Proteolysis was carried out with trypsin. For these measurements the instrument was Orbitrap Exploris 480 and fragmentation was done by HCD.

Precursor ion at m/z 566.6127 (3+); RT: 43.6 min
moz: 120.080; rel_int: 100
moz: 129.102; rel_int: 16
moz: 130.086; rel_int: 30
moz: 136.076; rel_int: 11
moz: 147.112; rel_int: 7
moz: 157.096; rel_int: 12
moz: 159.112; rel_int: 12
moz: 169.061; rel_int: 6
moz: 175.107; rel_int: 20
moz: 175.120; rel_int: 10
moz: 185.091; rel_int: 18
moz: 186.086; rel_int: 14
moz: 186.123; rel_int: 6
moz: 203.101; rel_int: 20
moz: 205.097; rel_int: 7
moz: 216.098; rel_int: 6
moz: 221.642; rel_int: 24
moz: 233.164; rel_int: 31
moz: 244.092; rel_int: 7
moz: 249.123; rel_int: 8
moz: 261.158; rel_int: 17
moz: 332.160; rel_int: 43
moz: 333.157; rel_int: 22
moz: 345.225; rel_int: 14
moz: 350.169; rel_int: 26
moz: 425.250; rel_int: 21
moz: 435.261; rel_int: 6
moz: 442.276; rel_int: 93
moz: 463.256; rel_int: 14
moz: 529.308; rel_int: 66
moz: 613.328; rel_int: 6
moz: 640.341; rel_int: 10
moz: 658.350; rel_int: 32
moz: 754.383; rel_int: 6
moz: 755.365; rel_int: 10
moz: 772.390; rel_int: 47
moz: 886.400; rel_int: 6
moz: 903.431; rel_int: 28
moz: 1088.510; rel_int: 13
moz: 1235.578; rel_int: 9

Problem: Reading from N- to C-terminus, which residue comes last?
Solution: Arginine, i.e. R.

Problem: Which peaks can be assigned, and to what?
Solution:
- Imm-F, 120.080
- a2, 175.107
- y1, 175.120
- b2-H2O, 185.091
- GQ internal, 186.086
- b2, 203.101
- FG internal, 205.097
- NE-CO internal, 216.098
- y4^2+, 221.642
- FI-CO internal, 233.164
- NE internal, 244.092
- TF internal, 249.123
- FI internal, 261.158
- b3-H2O, 332.160
- FGQ internal, 333.157
- y3, 345.225
- b3, 350.169
- y4-NH3, 425.250
- a4, 435.261
- y4, 442.276
- b4, 463.256
- y5, 529.308
- y6-H2O, 640.341
- y6, 658.350
- y7-H2O, 754.383
- y7-NH3, 755.365
- y7, 772.390
- y8-NH3, 886.400
- y8, 903.431
- y10, 1088.510
- y11, 1235.578

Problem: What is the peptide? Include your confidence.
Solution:
1. TTFIFGQMNESPGLR: 0.99

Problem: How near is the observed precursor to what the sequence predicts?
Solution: Calc. m/z 566.6154, error -4.7 ppm.

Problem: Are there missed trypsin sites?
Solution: None.

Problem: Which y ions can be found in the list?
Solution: y1, y3, y4, y5, y6, y7, y8, y10 and y11.